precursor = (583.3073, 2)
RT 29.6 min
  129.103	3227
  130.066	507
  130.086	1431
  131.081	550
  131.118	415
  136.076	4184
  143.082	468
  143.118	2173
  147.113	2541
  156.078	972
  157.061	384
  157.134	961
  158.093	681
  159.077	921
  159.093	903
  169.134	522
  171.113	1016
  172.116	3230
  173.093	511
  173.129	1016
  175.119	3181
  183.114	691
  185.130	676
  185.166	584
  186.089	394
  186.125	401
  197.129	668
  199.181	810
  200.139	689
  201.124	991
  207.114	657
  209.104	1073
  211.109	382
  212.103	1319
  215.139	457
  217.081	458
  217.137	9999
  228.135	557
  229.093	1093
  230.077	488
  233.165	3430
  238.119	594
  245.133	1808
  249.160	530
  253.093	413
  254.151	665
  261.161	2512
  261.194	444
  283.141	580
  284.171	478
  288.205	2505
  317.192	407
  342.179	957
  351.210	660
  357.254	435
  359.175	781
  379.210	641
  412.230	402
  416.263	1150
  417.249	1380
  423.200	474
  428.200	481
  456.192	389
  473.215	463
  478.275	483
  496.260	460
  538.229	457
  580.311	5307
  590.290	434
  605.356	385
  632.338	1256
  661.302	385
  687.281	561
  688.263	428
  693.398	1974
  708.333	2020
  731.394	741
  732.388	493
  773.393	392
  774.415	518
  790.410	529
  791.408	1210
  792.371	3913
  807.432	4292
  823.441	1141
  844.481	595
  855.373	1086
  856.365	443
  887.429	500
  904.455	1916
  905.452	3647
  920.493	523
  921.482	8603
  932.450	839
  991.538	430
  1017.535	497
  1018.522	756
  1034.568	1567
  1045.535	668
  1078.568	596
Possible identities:
#1 MLNNIYELR, confident, 99%
Calculated monoisotopic mass: 1164.5961 Da
Precursor mass error: +3.4 ppm
Bonds covered: 8 of 8
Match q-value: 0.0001
Order not shown by the fragments: none
Ion assignments: imm Y at 136.08, y1-17 at 158.09, y1 at 175.12, int LN-28 at 200.14, a2 at 217.14, int LN at 228.14, int NN at 229.09, b2 at 245.13, y2 at 288.21, int LNN at 342.18, b3 at 359.18, y3 at 417.25, b4-17 at 456.19, b4 at 473.22, y4 at 580.31, y5 at 693.40, y6-17 at 790.41, y6 at 807.43, y7-17 at 904.46, y7 at 921.48, y8-17 at 1017.54, y8 at 1034.57

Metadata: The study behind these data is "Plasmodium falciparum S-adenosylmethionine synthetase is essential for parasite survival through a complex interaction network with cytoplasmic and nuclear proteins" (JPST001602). Experimental condition: organism: Plasmodium falciparum; strain: NF54; extract: streptavidin pull-down of biotinylated proteins; method: nanoLC-MS/MS Orbitrap Exploris 480 DDA positive mode. Digestion was done with trypsin. The spectra were recorded with HCD fragmentation.